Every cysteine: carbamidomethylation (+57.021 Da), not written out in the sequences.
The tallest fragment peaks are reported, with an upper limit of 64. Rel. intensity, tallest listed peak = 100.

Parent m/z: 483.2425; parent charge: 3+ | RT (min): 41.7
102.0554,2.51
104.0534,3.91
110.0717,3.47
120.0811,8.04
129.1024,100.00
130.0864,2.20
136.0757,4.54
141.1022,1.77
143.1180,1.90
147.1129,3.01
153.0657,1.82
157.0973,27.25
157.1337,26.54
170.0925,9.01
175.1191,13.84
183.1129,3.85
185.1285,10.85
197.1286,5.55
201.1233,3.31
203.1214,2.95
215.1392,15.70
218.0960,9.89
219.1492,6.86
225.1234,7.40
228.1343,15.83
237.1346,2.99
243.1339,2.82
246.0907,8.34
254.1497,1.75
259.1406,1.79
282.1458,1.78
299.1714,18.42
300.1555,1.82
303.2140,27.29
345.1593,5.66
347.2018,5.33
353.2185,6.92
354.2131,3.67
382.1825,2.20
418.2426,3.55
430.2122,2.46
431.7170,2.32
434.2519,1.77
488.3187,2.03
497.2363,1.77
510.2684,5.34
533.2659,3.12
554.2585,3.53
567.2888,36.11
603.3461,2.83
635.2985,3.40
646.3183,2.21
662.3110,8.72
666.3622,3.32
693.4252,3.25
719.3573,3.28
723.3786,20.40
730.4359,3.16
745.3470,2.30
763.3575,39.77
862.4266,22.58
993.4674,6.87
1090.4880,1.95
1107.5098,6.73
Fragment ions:
* 175.12 = y1+
* 303.21 = y2+
* 418.24 = y3+
* 533.27 = y4+
* 662.31 = y5+
* 763.36 = y6+
* 382.18 = y6++
* 862.43 = y7+
* 431.72 = y7++
* 993.47 = y8+
* 497.24 = y8++
* 1107.51 = y9+
* 554.26 = y9++
* 646.32 = y11++
* 157.10 = b2+
* 228.13 = b3+
* 745.35 = y6-H2O+
* 1090.49 = y9-NH3+
* 129.10 = a2+
* 157.13 = int AI-CO
* 183.11 = int VT-H2O
* 185.13 = int AI
* 201.12 = int VT
* 218.10 = int NM-CO
* 246.09 = int NM
* 299.17 = int AIN
* 345.16 = int NMV
* 430.21 = int AINM
* 102.06 = imm E
* 104.05 = imm M
Shortlist:
- GVAINMVTEDDKR - 90%
Modifications: none; Elemental formula: C59H102N18O22S; Calculated monoisotopic mass: 1446.7137 Da; Precursor mass error: -5.5 ppm; Bonds covered: 11 of 12; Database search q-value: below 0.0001; Stretches of unproven order: G1-V2

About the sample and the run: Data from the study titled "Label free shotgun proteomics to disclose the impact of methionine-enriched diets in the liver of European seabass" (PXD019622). The sample under study is from Dicentrarchus labrax. The sample: material: liver; time: 85 days of feeding. The digesting enzyme was trypsin. Spectra from Q Exactive.